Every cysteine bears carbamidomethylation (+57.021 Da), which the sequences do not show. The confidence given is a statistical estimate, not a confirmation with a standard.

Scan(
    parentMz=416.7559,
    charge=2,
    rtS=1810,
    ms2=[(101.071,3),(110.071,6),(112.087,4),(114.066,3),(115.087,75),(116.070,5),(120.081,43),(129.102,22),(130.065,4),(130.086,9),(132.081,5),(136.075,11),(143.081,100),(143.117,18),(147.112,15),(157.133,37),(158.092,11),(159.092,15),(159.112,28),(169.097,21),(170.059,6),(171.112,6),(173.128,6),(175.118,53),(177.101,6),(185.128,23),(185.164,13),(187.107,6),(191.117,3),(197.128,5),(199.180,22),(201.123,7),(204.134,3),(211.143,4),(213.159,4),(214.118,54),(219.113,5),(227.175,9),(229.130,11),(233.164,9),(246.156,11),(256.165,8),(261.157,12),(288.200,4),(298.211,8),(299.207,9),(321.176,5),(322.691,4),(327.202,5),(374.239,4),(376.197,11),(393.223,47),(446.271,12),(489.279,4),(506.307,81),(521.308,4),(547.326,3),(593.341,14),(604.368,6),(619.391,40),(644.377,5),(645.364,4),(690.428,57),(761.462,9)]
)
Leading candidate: AAALLFAR [99%]
Modified residues: none
Elemental formula: C39H65N11O9
Precursor neutral mass: 831.497 Da
Order taken from the database: none
Explained peaks:
175.118 y1+
246.156 y2+
393.223 y3+
506.307 y4+
619.391 y5+
690.428 y6+
761.462 y7+
143.081 b2+
214.118 b3+
327.202 b4+
158.092 y1-NH3+
229.130 y2-NH3+
376.197 y3-NH3+
489.279 y4-NH3+
115.087 a2+
299.207 a4+
157.133 internal AL-CO
185.128 internal AL
191.117 internal FA-CO
199.180 internal LL-CO
219.113 internal FA
227.175 internal LL
233.164 internal LF-CO
256.165 internal AAL
261.157 internal LF
298.211 internal ALL
112.087 imm(R-NH3)
120.081 imm(F)

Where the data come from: Digested with trypsin. Which instrument and fragmentation? Q Exactive HF and HCD.